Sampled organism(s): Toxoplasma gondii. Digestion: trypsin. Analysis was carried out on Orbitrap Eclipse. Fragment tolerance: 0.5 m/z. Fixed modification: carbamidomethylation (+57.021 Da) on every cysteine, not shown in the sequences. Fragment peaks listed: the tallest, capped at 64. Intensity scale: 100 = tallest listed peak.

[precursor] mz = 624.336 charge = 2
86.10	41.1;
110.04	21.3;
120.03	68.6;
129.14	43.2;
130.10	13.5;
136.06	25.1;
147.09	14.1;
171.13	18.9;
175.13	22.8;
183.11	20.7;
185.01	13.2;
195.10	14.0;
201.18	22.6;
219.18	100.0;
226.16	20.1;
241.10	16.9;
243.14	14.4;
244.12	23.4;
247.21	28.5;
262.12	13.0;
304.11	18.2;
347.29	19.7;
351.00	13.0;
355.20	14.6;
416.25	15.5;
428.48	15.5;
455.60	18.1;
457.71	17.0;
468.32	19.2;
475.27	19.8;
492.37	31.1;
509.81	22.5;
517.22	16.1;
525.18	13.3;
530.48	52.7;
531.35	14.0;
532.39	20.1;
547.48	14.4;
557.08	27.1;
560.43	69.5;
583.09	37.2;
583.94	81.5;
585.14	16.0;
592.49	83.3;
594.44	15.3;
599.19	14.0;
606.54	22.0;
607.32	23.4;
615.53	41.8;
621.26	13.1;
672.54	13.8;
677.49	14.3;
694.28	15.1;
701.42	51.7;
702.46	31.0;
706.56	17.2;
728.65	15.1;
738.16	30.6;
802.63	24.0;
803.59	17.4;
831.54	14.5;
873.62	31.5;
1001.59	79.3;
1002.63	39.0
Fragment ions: 147.09 (y1+ +K) | 347.29 (y3+ +IS) | 475.27 (y4+ +Q) | 701.42 (y6+ +PE) | 802.63 (y7+ +T) | 873.62 (y8+ +A) | 1001.59 (y10+ +GA) | 247.21 (b2+ +FV) | 304.11 (b3+ +G) | 547.48 (b6+ +AAT) | 129.14 (y1-H2O+) | 219.18 (a2+) | 615.53 (parent-H2O++) | 86.10 (L/I immonium) | 702.46 (y6+ isotope) | 1002.63 (y10+ isotope)
Assignment: FVGAATPEQISK (99%)
Modified residues: none
Elemental formula: C56H90N14O18
Theoretical neutral mass: 1246.6558 Da
Intensity explained: 34%
Bond coverage: 8 of 11
Protein match: Zinc finger, C3HC4 type (RING finger) domain-containing protein (TGME49_236640, A0A125YLL2)
Protein's organism: Toxoplasma gondii
Measured neutral mass: 1246.657 Da
Order not shown by the fragments: F1-V2, P7-E8, I10-S11